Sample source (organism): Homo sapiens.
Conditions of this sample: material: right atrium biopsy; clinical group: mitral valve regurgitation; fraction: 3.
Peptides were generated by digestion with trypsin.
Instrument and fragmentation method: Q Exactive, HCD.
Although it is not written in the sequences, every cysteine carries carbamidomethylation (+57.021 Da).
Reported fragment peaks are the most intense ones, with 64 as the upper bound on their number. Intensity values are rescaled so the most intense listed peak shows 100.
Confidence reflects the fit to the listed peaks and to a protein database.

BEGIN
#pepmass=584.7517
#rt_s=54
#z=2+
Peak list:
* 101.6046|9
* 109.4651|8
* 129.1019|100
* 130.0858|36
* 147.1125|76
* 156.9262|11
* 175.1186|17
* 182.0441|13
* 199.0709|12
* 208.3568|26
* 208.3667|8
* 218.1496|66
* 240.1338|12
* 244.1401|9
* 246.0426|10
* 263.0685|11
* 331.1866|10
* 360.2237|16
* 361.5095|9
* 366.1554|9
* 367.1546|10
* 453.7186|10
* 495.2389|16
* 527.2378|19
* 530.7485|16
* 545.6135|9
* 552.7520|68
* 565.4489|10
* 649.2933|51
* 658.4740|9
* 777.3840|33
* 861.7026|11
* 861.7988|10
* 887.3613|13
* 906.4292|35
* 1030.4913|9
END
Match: DM[Oxidation]EKCEAAAK
ID confidence: 99%
Modifications: oxidation on M2 | Theoretical neutral mass: 1167.4900 Da | Error: -1.0 ppm | Explained intensity: 69% | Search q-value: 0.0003 | Protein match: Retinol dehydrogenase 13 (RDH13, Q8NBN7) | Location: 71-80 | Protein's organism: Homo sapiens
Explained peaks:
147.11 y1
218.15 y2
360.22 y4
649.29 y6
777.38 y7
906.43 y8
453.72 y8++
527.24 y9++
263.07 b2
129.10 y1-H2O
130.09 y1-NH3
495.24 y9-CH4SO++
199.07 b2-CH4SO
552.75 parent-CH4SO++